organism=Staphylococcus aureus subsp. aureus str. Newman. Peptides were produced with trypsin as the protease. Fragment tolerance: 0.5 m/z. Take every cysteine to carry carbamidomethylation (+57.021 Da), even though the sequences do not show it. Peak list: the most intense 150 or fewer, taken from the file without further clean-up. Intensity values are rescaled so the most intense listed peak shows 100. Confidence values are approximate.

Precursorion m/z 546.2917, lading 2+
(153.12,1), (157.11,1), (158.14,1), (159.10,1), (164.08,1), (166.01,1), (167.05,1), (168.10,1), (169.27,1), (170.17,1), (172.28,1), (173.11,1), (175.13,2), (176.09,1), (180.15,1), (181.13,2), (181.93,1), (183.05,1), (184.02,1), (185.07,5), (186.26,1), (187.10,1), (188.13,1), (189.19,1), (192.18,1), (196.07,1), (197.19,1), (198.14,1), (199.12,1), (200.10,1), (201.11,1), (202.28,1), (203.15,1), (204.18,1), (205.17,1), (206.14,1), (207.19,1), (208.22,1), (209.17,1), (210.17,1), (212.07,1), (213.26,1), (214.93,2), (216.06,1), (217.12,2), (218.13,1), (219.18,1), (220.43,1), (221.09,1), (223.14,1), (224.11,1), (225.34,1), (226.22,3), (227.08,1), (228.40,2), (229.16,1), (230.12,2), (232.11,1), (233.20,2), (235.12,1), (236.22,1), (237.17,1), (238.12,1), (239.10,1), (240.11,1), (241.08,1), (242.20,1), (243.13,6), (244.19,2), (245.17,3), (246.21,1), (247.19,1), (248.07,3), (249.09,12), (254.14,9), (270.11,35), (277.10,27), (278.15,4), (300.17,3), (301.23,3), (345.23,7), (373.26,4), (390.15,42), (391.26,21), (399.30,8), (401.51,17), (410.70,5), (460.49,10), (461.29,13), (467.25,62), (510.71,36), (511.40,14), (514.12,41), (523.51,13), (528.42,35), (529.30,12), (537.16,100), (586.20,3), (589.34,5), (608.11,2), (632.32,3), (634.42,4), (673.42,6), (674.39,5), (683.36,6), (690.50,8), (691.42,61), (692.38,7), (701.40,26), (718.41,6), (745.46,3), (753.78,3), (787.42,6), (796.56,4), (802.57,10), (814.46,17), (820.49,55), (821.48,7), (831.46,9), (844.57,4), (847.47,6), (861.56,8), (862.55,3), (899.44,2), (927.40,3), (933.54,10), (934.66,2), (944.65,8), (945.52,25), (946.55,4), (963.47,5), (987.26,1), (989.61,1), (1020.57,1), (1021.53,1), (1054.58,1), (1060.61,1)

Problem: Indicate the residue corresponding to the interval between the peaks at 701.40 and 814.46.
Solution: The step is 113.06; leucine or isoleucine (L/I) has residue mass 113.08 and matches it.

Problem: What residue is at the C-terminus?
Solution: Lysine, written K.

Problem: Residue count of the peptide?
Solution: 10 residues.

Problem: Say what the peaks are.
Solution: 254.14 b3-H2O, 278.15 y2, 391.26 y3, 467.25 y8++, 510.71 y9++, 537.16 p-H2O++, 634.42 y5, 683.36 b7-H2O, 691.42 y6, 692.38 y6 iso1, 701.40 b7, 796.56 b8-H2O, 814.46 b8, 820.49 y7, 821.48 y7 iso1, 927.40 b9-H2O, 933.54 y8, 934.66 y8 iso1, 945.52 b9, 946.55 b9 iso1

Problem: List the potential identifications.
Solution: ASIEGKDIMK, 0.99